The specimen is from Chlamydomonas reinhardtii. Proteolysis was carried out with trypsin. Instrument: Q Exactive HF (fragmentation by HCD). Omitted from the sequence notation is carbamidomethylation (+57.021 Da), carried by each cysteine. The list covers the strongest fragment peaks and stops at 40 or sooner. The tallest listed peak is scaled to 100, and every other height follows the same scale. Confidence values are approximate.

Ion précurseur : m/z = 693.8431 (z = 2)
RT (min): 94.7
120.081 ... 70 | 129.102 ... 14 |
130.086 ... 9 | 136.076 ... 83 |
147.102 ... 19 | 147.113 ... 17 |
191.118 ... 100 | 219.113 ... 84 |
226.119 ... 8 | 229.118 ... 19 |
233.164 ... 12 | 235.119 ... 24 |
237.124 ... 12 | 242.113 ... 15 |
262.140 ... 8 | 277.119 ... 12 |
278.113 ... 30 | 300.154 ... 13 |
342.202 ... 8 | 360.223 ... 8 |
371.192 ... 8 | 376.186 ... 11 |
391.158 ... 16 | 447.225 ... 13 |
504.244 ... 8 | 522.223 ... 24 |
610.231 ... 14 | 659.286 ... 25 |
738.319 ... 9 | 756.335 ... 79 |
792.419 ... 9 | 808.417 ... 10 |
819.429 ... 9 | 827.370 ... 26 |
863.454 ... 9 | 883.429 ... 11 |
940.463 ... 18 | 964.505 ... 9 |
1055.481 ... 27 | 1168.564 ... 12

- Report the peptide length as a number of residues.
  12 residues long.

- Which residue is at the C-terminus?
  Lysine (K)

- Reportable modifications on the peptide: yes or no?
  No modifications to list.

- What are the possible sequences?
  #1 AFIDLAPHMEDK	almost certain

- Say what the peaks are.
  120.081 (imm(F)); 129.102 (y1-H2O); 130.086 (y1-NH3); 147.113 (y1); 191.118 (a2); 219.113 (b2); 229.118 (int ID); 235.119 (int PH); 262.140 (y2); 300.154 (int DLA); 342.202 (int IDL); 376.186 (int FID); 447.225 (b4); 522.223 (y4); 610.231 (int PHMED); 659.286 (y5); 738.319 (y6-H2O); 756.335 (y6); 827.370 (y7); 940.463 (y8); 1055.481 (y9); 1168.564 (y10)

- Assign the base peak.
  The peak at m/z 191.118 comes from a2, that is, the first 2 residues (AF), charge 1+, minus CO.

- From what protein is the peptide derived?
  Tetratricopeptide repeat protein 29 (p44, A9ZPM1), residues 287 to 298.